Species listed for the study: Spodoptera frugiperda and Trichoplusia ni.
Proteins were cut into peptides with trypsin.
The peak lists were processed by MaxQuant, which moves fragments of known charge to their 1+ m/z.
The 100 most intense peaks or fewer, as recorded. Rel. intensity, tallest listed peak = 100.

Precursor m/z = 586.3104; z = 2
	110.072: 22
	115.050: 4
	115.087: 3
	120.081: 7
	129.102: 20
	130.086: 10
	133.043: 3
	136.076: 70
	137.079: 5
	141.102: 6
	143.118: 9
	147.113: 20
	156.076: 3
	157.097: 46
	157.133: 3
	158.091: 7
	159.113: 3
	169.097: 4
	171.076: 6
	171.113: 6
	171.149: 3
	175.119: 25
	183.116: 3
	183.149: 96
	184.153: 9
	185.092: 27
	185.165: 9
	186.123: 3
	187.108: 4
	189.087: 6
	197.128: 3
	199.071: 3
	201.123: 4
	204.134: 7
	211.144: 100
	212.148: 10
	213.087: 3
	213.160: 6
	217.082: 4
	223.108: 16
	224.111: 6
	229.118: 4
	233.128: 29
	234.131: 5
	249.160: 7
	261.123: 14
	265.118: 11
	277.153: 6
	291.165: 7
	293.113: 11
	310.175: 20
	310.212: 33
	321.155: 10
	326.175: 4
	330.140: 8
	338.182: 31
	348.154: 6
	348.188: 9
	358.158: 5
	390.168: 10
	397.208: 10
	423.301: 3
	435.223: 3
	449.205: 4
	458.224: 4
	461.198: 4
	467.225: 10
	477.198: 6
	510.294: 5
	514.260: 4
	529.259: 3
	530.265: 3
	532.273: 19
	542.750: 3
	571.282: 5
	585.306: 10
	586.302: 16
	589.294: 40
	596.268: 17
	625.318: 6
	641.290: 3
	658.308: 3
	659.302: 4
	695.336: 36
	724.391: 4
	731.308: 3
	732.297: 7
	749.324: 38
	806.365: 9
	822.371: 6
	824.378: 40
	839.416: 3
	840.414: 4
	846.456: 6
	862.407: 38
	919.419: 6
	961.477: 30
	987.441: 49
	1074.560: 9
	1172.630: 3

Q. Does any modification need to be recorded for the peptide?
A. Yes: carbamidomethylation on C5.

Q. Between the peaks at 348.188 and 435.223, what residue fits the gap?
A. Here the gap is 87.035, a match for serine (S) with its residue mass of 87.032.

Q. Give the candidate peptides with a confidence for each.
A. PLVLC(+57.02)GPSGSGK
Reliability: 99%

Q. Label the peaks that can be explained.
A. 129.102 y1-H2O | 130.086 y1-NH3 | 133.043 imm(C(cam)) | 147.113 y1 | 183.149 a2 | 184.153 a2 isotope | 186.123 y2-H2O | 187.108 y2-NH3 | 204.134 y2 | 211.144 b2 | 212.148 b2 isotope | 291.165 y3 | 310.212 b3 | 348.188 y4 | 423.301 b4 | 435.223 y5 | 514.260 y6-H2O | 532.273 y6 | 571.282 y7-H2O | 589.294 y7 | 731.308 y8-H2O | 732.297 y8-NH3 | 749.324 y8 | 862.407 y9 | 961.477 y10 | 1074.560 y11

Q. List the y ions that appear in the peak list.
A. y1, y2, y3, y4, y5, y6, y7, y8, y9, y10 and y11.

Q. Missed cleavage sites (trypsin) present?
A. Count: 0.

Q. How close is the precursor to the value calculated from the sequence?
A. The theoretical m/z is 586.3106, which gives an error of -0.4 ppm.